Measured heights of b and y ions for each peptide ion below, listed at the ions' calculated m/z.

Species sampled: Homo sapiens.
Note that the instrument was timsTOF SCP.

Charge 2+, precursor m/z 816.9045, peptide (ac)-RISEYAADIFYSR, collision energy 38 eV
425.214 / 100 y3+
572.283 / 40 y4+
685.367 / 38 y5+
691.341 / 59 b5+
800.394 / 37 y6+

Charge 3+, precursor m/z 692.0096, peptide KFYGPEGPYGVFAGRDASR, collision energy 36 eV
276.171 / 60 b2+
333.188 / 58 y3+
439.234 / 69 b3+
448.215 / 31 y4+
496.255 / 35 b4+
518.270 / 64 y10++
520.248 / 67 b9++
548.759 / 45 b10++
648.328 / 54 y12++
676.839 / 70 y13++
707.346 / 53 b13++
722.351 / 51 b6+
732.375 / 57 y7+
741.360 / 41 y14++
789.887 / 31 y15++
818.397 / 44 y16++
899.929 / 100 y17++
973.463 / 95 y18++
1195.578 / 5 b11+
1470.705 / 5 b14+

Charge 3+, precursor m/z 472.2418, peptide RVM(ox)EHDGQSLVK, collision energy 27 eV
359.265 / 100 y3+
442.235 / 65 y8++
446.297 / 39 y4+
528.730 / 70 b9++
532.255 / 70 b4+
631.377 / 46 y6+
634.806 / 51 b11++
669.314 / 55 b5+
746.404 / 98 y7+

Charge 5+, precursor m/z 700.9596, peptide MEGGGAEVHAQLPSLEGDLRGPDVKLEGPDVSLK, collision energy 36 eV
260.197 / 58 y2+
261.090 / 60 b2+
329.692 / 6 y6++
434.685 / 100 b9++
446.297 / 49 y4+
534.232 / 69 b11++
543.314 / 92 y10++
561.324 / 21 y5+
592.848 / 77 y11++
632.234 / 56 b7+
658.377 / 44 y6+
715.398 / 58 y7+
844.441 / 45 y8+
948.015 / 59 y18++
957.525 / 42 y9+
1012.537 / 68 y19++
1067.458 / 52 b11+
1069.079 / 38 y20++
1112.595 / 73 y21++
1161.121 / 60 y22++
1217.663 / 16 y23++
1281.692 / 29 y24++

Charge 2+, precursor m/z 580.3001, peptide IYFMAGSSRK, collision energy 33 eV
277.155 / 16 b2+
303.214 / 21 y2+
390.246 / 20 y3+
424.223 / 14 b3+
477.278 / 13 y4+
534.299 / 79 y5+
605.337 / 100 y6+
736.377 / 33 y7+
883.445 / 64 y8+
1046.509 / 13 y9+

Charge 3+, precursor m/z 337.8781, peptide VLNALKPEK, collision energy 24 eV
276.155 / 33 y2+
373.208 / 100 y3+
398.240 / 24 b4+
501.303 / 41 y4+
685.424 / 17 y6+
799.467 / 7 y7+

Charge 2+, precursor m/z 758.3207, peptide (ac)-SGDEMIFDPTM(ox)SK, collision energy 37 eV
302.098 / 90 b3+
431.141 / 72 b4+
562.181 / 90 b5+
579.281 / 100 y5+
675.265 / 65 b6+
822.334 / 80 b7+
841.376 / 68 y7+
954.460 / 53 y8+

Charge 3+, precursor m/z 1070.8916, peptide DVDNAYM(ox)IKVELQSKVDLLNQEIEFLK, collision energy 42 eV
330.130 / 41 b3+
407.265 / 29 y3+
444.173 / 52 b4+
515.210 / 40 b5+
649.392 / 25 y5+
778.435 / 4 y6+
794.951 / 49 y13++
811.890 / 100 b14++
1096.069 / 42 b19++
1535.741 / 6 b13+

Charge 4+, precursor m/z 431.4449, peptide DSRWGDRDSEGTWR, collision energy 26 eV
260.137 / 45 y4++
359.167 / 100 b3+
361.198 / 96 y2+
437.202 / 74 b7++
462.246 / 61 y3+
494.715 / 87 b8++
503.739 / 76 y8++
519.267 / 74 y4+
538.231 / 46 b9++
561.252 / 22 y9++
589.763 / 93 y10++
602.268 / 88 b5+
602.753 / 66 b10++
631.263 / 86 b11++
648.310 / 22 y5+
717.295 / 71 b6+
735.342 / 45 y6+

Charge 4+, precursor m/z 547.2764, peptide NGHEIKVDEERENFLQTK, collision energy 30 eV
340.180 / 73 b6++
376.219 / 47 y3+
438.173 / 67 b4+
489.303 / 63 y4+
518.283 / 75 y8++
582.804 / 59 y9++
647.325 / 100 y10++
704.839 / 63 y11++
754.373 / 49 y12++
775.863 / 79 b13++
818.420 / 86 y13++
893.448 / 17 b8+

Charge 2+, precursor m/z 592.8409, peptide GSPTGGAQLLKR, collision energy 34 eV
303.214 / 97 y2+
529.382 / 96 y4+
728.478 / 96 y6+
785.499 / 70 y7+
842.521 / 100 y8+
882.468 / 87 b10+
943.568 / 86 y9+
1040.621 / 82 y10+

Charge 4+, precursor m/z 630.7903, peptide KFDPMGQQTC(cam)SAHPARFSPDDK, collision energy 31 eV
262.140 / 63 y2+
276.171 / 47 b2+
310.149 / 6 b5++
391.198 / 49 b3+
402.689 / 54 b7++
474.219 / 34 y4+
488.250 / 87 b4+
516.759 / 70 y9++
517.242 / 33 b9++
585.289 / 71 y10++
619.291 / 59 b5+
664.323 / 53 y12++
676.292 / 44 b12++
676.312 / 46 b6+
744.338 / 51 y13++
744.822 / 47 b13++
794.862 / 99 y14++
804.371 / 36 b7+
858.892 / 75 y15++
922.921 / 100 y16++
932.429 / 12 b8+
951.432 / 37 y17++
1032.511 / 13 y9+
1033.477 / 16 b9+
1169.570 / 13 y10+

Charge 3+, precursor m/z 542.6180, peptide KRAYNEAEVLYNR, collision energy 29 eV
381.698 / 82 b6++
452.225 / 58 y3+
481.738 / 100 b8++
565.309 / 55 y4+
633.347 / 68 b5+
664.378 / 48 y5+
762.389 / 37 b6+
793.420 / 37 y6+